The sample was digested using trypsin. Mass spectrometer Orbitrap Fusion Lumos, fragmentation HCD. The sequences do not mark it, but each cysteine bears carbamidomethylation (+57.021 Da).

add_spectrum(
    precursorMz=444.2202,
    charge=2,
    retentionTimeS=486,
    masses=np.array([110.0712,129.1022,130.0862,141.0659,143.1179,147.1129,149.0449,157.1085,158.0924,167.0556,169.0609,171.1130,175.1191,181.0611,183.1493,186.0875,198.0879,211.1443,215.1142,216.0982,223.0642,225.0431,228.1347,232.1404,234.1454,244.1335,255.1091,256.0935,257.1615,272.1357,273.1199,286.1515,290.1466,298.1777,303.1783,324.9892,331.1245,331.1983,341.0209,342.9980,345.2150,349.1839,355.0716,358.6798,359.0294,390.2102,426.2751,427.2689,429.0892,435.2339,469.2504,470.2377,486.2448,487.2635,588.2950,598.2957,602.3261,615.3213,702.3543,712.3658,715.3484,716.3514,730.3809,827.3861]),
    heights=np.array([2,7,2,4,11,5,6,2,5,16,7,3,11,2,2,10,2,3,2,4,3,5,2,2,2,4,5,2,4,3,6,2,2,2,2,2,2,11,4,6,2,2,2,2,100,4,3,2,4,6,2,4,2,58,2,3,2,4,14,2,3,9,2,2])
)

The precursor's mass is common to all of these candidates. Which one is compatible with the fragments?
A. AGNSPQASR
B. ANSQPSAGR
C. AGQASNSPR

B, namely ANSQPSAGR.

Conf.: 99%
Labelled peaks: y1-H2O = 157.1085, a2 = 158.0924, b2-NH3 = 169.0609, y1 = 175.1191, b2 = 186.0875, internal SAG-H2O = 198.0879, y2-NH3 = 215.1142, internal SAG = 216.0982, y2 = 232.1404, y5(2+) = 244.1335, b3-H2O = 255.1091, b3-NH3 = 256.0935, b3 = 273.1199, y3-NH3 = 286.1515, y3 = 303.1783, y4 = 390.2102, y5-H2O = 469.2504, y5-NH3 = 470.2377, y5 = 487.2635, y6-NH3 = 598.2957, y6 = 615.3213, y7 = 702.3543